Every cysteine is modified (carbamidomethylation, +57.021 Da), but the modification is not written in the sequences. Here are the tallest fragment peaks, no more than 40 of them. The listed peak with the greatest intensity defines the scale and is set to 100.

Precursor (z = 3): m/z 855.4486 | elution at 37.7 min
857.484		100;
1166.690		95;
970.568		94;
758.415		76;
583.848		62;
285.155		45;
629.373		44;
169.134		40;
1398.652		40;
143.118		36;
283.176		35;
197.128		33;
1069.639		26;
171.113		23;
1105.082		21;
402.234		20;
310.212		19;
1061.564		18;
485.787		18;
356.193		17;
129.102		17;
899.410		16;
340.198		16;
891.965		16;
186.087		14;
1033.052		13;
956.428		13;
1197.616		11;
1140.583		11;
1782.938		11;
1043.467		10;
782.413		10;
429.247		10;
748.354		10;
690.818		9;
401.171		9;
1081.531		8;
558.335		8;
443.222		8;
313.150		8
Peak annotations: [(402.234, "y4"), (558.335, "y5 +R"), (629.373, "y6 +A"), (758.415, "y7 +E"), (857.484, "y8 +V"), (429.247, "y8++"), (970.568, "y9 +L"), (485.787, "y9++"), (1069.639, "y10 +V"), (1166.690, "y11 +P"), (583.848, "y11++"), (1782.938, "y17"), (891.965, "y17++"), (1033.052, "y20++ +PGK"), (1061.564, "y21++ +G"), (1105.082, "y22++ +S"), (1140.583, "y23++ +A"), (1197.616, "y24++ +N"), (171.113, "b2 +AV"), (285.155, "b3 +N"), (356.193, "b4 +A"), (443.222, "b5 +S"), (782.413, "b9"), (1081.531, "b12 +PSD"), (1398.652, "b15 +TSE"), (748.354, "b16++ +P"), (129.102, "y1-H2O"), (690.818, "b15-H2O++"), (143.118, "a2"), (169.134, "int. PV-CO"), (186.087, "int. NA"), (197.128, "int. PV"), (283.176, "int. PGK"), (310.212, "int. PVL"), (313.150, "int. ASGP"), (340.198, "int. GPGK")]
Peptide: AVNASGPGKPSDTSEPVLVEARPGTK
Confidence: near certain
Mods: none
Explained intensity: 96%
Neutral mass: 2563.324 Da
Order taken from the database: A1-V2, P7-K9, P10-D12, T13-E15, P23-K26

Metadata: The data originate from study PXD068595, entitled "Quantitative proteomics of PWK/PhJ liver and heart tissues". The sample originates from Mus musculus. Tissue powder lysed in guanidine hydrochloride, reduced, alkylated, trypsin digested, SPE desalted; nanoLC on 50 cm C18 column, Orbitrap Exploris 480, BoxCar DDA acquisition for individual samples; high-pH fractionated pooled library acquired by DDA. Experimental condition: strain: PWK/PhJ; material: heart. Protease used: trypsin. Mass spectrometer: Orbitrap Exploris 480. Fragmentation method: HCD.